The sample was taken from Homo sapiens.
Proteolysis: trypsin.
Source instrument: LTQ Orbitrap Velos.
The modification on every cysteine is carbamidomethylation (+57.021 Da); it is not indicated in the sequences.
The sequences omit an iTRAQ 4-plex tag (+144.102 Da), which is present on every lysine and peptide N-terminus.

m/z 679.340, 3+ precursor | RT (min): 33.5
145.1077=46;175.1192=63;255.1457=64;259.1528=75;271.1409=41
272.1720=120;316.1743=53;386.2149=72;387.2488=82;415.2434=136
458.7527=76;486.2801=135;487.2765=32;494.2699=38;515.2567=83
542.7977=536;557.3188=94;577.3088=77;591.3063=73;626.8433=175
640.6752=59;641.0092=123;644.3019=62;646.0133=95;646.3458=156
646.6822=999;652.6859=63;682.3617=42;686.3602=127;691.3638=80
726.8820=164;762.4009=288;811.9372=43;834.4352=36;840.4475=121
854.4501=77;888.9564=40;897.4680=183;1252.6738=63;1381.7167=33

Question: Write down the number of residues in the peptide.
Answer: The peptide is 16 residues long.

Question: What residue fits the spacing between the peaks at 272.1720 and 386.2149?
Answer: Gap 114.0429: asparagine (N), residue mass 114.0429.

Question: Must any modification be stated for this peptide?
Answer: Yes (phosphorylation on S8).

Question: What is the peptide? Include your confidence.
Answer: NGVAAEVS[Phospho]PAKEENPR
P(correct): 0.99

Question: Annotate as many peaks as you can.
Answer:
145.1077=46 [tag ion];175.1192=63 [y1];255.1457=64 [y2-NH3];259.1528=75 [b1];271.1409=41 [?]
272.1720=120 [y2];316.1743=53 [b2];386.2149=72 [y3];387.2488=82 [a3];415.2434=136 [b3]
458.7527=76 [y6^2+];486.2801=135 [b4];487.2765=32 [b4 iso1];494.2699=38 [y7^2+];515.2567=83 [y4]
542.7977=536 [y8^2+];557.3188=94 [b5];577.3088=77 [y9-H3PO4^2+];591.3063=73 [?];626.8433=175 [y10-H3PO4^2+]
640.6752=59 [?];641.0092=123 [?];644.3019=62 [y5];646.0133=95 [?];646.3458=156 [?]
646.6822=999 [precursor-H3PO4^3+];652.6859=63 [?];682.3617=42 [?];686.3602=127 [b6];691.3638=80 [y11-H3PO4^2+]
726.8820=164 [y12-H3PO4^2+];762.4009=288 [y13-H3PO4^2+];811.9372=43 [y14-H3PO4^2+];834.4352=36 [?];840.4475=121 [y15-H3PO4^2+]
854.4501=77 [b8-H3PO4];888.9564=40 [?];897.4680=183 [?];1252.6738=63 [y10-H3PO4];1381.7167=33 [y11-H3PO4]

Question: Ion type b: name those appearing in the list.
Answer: b1, b2, b3, b4, b5 and b6.

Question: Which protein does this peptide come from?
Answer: HIRA-interacting protein 3 (HIRIP3, Q9BW71), residues 118 to 133.